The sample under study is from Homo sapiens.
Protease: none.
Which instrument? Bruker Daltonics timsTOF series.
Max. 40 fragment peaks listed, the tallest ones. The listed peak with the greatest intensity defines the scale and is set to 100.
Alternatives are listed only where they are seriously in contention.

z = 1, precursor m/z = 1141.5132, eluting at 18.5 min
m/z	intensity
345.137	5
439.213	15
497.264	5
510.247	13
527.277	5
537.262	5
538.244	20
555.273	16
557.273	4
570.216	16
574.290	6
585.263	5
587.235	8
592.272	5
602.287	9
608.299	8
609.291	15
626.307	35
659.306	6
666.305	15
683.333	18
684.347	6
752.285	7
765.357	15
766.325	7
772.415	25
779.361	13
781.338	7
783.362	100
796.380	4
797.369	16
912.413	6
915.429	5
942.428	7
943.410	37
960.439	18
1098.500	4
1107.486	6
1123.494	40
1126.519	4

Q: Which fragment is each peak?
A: y2 +YY (345.137) | y5 +AGN (587.235) | y7 +PV (783.362) | y8 +E (912.413) | b5 (555.273) | b6 +A (626.307) | b7 +G (683.333) | b8 +N (797.369) | b9 +Y (960.439) | y5-NH3 (570.216) | y7-NH3 (766.325) | b5-H2O (537.262) | b5-NH3 (538.244) | b6-H2O (608.299) | b6-NH3 (609.291) | b7-NH3 (666.305) | b8-H2O (779.361) | b9-H2O (942.428) | b9-NH3 (943.410) | a5 (527.277) | precursor-H2O (1123.494) | internal PVAGNY (602.287) | b7 isotope (684.347)

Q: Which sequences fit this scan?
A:
1) QTEPVAGNYY 0.99

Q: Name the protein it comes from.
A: Lysosomal alpha-mannosidase (MAN2B1, O00754), residues 767 to 776.

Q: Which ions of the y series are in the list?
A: y2, y5, y7 and y8.

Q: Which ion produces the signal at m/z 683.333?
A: The ion b7 accounts for m/z 683.333: the first 7 residues (QTEPVAG), charge 1+.

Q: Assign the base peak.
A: The identity of the m/z 783.362 peak is y7: the last 7 residues (PVAGNYY), charge 1+.